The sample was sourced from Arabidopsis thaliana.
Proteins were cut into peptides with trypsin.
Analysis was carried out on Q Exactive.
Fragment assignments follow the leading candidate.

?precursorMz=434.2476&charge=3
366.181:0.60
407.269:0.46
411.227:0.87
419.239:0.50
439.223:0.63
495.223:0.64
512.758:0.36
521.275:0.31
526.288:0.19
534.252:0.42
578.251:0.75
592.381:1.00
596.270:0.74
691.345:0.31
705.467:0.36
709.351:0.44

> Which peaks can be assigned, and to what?
407.269: y3 +FLK, 592.381: y4 +K(+57.02), 705.467: y5 +L, 366.181: b3 +HID, 495.223: b4 +E, 596.270: b5 +T, 709.351: b6 +L, 521.275: b8++ +K(+57.02)F, 578.251: b5-H2O, 691.345: b6-H2O, 439.223: b7-NH3++, 512.758: b8-NH3++

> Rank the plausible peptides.
* HIDETLK(+57.02)FLK, 90%

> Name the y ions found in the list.
y3, y4 and y5.

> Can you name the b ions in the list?
b3, b4, b5, b6 and b8.

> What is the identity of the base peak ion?
That peak, m/z 592.381, is y4: the last 4 residues (KFLK), charge 1+.

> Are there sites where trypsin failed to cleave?
Missed sites: 0.